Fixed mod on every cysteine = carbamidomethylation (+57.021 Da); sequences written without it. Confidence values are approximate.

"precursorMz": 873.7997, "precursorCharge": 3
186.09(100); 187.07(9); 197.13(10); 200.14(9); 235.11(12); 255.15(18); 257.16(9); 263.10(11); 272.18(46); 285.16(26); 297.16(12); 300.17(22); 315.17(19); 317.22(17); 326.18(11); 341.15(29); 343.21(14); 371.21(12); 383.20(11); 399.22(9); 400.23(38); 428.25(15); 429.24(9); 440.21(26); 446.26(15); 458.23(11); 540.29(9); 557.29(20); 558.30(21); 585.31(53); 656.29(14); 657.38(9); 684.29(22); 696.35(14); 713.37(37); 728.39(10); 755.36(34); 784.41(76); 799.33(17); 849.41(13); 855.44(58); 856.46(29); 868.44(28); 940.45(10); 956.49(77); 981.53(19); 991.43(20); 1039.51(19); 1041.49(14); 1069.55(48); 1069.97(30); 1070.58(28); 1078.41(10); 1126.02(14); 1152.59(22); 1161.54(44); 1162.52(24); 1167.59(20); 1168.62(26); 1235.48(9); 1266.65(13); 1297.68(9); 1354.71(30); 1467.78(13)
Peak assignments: b2 (186.09), y10 (956.49), y8 (784.41), y9 (855.44), y6 (585.31), y11 (1069.55), y4 (400.23), y7 (713.37), y14 (1354.71), int(PAGD) (341.15), y12 (1168.62), b3 (285.16), int(PAGDV) (440.21), b12 (1152.59), b11 (1039.51), y3 (343.21), y7-NH3 (696.35), y15 (1467.78), y3-NH3 (326.18), y4-NH3 (383.20), b10 (940.45), int(VP) (197.13), y13 (1297.68), int(GQ[+0.9840]) (187.07), a3 (257.16), int(LGQ[+0.9840]V) (399.22)
Best hit: ANVPAGDVSEVILGQ[+0.9840]VLTAAQGQGPAR
Reliability: 0.95
PTMs: deamidation on Q15
Formula: C112H187N33O39
Theoretical neutral mass: 2618.3664 Da
Precursor error: +4.1 ppm
Intensity explained: 53%
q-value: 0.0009
Protein: Beta-ketothiolase (SAMN04488557_2762, A0A1I7NQC3)
Protein positions: 45-71
Neutral mass: 2618.377 Da

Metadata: Source organism: Hyphomicrobium sp. MC8b. Experimental condition: strain: MC8b; material: cells; medium: mineral minimal medium; time: exponential phase; genome: PRJEB40967. Digestion enzyme: trypsin. MS used: Q Exactive HF.